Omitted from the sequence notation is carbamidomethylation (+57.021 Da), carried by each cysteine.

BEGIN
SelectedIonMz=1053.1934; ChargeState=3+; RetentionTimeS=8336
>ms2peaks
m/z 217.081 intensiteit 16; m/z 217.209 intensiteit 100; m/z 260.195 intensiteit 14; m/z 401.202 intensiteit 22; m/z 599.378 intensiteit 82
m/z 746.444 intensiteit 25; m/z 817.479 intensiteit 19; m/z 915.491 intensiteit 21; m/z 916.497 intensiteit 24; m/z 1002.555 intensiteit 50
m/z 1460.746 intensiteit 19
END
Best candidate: IADTPGFSSLDYEITSSEELNAAFPELLK
Confidence in the match: probable
Mods: none
Precursor mass error: +6.1 ppm
Intensity explained: 63%
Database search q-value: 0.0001
Measured neutral mass: 3156.558 Da
Order not shown by the fragments: I1-T4, P5-S16, S17-L20, N21-A22, P25-L27, L28-K29
What each peak is:
ion	m/z
internal-DT	217.081
y2	260.195
b4	401.202
y5	599.378
y6	746.444
y7	817.479
y9	1002.555
y13	1460.746

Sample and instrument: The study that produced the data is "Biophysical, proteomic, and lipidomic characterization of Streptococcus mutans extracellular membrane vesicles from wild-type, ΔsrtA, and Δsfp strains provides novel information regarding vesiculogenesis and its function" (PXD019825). The sample under study is from Streptococcus mutans serotype C. Protein digestion was performed with trypsin. The measurements were made on Q Exactive HF.